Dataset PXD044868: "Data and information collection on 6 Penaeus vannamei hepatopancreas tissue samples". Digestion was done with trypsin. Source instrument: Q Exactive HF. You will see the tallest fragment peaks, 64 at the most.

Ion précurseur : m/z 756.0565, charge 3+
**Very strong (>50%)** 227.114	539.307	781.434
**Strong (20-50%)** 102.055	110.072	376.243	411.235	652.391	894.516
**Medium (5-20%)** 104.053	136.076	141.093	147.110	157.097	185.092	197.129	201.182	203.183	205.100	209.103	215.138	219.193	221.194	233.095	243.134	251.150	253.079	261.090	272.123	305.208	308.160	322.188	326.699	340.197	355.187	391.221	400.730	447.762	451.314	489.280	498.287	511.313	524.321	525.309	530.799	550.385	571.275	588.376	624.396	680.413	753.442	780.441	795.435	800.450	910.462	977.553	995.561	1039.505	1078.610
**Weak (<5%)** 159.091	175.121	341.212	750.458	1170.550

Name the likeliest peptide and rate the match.
[+304.2054]-AYIEITTMEDDGVLAIHA
Match confidence: 0.99
Alternatives: -

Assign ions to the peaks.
[(781.434, "b4"), (227.114, "y2"), (539.307, "b2"), (652.391, "b3"), (376.243, "b1"), (110.072, "imm H"), (894.516, "b5"), (102.055, "imm E"), (411.235, "y4"), (104.053, "imm M"), (340.197, "y3"), (524.321, "y5"), (977.553, "b6-H2O"), (1078.610, "b7-H2O"), (157.097, "internal GV"), (1039.505, "y10"), (910.462, "y9"), (243.134, "internal IE"), (209.103, "y2-H2O"), (205.100, "internal TM-CO"), (251.150, "internal IH"), (233.095, "internal TM"), (197.129, "internal IT-H2O"), (136.076, "imm Y"), (680.413, "y7"), (322.188, "y3-H2O"), (795.435, "y8"), (261.090, "internal ME"), (215.138, "internal IT"), (624.396, "a3"), (511.313, "a2"), (995.561, "b6"), (753.442, "a4"), (272.123, "internal DGV"), (1170.550, "y11")]

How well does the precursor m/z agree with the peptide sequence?
The m/z should be 756.0575 in theory, so the error is -1.3 ppm.

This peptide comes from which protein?
Alpha-amylase (Q26193), residues 491 to 508 (shared; other genes: 3).

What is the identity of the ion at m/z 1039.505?
m/z 1039.505 is labelled y10, which refers to the last 10 residues (EDDGVLAIHA), charge 1+.

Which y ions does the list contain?
y2, y3, y4, y5, y7, y8, y9, y10 and y11.